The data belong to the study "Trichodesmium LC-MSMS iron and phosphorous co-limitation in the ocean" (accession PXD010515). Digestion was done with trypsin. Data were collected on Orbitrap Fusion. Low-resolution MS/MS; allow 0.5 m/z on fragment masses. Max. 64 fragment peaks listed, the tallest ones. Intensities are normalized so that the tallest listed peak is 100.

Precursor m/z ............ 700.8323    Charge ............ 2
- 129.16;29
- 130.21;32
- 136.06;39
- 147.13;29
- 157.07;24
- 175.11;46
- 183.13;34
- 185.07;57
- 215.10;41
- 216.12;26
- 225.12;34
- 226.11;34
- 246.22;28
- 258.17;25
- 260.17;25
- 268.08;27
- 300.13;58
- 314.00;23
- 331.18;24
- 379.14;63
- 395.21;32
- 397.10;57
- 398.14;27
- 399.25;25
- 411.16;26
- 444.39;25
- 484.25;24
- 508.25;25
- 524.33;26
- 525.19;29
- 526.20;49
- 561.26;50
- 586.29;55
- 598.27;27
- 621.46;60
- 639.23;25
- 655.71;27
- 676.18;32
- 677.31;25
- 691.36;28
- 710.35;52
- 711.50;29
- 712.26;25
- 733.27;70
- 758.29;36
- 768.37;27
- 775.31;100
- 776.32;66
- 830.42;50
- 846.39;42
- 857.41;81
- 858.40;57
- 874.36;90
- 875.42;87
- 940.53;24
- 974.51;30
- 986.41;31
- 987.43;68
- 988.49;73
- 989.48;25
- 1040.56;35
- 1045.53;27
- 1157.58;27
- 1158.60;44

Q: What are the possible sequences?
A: [Gln->pyro-Glu]-QTTTEFADTYLK, confident

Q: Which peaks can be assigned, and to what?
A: 147.13 -> y1, 260.17 -> y2, 524.33 -> y4, 639.23 -> y5, 710.35 -> y6, 857.41 -> y7, 986.41 -> y8, 314.00 -> b3, 691.36 -> b6, 129.16 -> y1-H2O, 397.10 -> b4-H2O, 526.20 -> b5-H2O, 185.07 -> a2, 136.06 -> Y immonium, 711.50 -> y6+i, 858.40 -> y7+i

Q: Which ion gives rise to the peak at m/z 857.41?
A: The identity of the m/z 857.41 peak is y7: the last 7 residues (FADTYLK), charge 1+.